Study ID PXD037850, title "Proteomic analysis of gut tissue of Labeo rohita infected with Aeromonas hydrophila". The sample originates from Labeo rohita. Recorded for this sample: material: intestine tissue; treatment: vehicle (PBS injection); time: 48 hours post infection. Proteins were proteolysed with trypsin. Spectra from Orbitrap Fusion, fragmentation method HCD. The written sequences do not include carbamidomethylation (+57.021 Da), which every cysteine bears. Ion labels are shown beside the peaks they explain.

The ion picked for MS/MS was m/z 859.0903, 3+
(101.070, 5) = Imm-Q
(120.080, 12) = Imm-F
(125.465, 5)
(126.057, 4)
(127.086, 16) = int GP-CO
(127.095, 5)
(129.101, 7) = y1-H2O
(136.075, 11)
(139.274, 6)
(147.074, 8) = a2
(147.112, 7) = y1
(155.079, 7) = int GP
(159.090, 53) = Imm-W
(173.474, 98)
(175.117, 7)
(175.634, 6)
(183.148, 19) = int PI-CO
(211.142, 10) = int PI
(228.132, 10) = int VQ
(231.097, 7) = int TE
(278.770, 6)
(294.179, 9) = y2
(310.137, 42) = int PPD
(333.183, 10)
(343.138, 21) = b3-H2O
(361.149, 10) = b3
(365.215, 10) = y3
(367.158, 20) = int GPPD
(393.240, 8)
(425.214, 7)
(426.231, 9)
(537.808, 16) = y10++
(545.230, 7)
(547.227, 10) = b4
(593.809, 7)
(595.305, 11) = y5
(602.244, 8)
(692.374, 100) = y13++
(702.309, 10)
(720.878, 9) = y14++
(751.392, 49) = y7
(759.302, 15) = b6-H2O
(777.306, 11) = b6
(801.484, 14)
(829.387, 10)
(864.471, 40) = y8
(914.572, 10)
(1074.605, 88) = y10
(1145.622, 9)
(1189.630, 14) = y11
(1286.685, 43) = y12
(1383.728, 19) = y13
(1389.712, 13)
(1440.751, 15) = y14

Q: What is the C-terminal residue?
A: Lysine (K).

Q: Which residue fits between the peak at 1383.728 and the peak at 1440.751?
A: With a residue mass of 57.021, glycine (G) matches the gap of 57.023.

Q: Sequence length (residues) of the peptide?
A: The peptide is 23 residues long.

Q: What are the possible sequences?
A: SSWWTEVQMGPPDPILGVTEAFK (confident)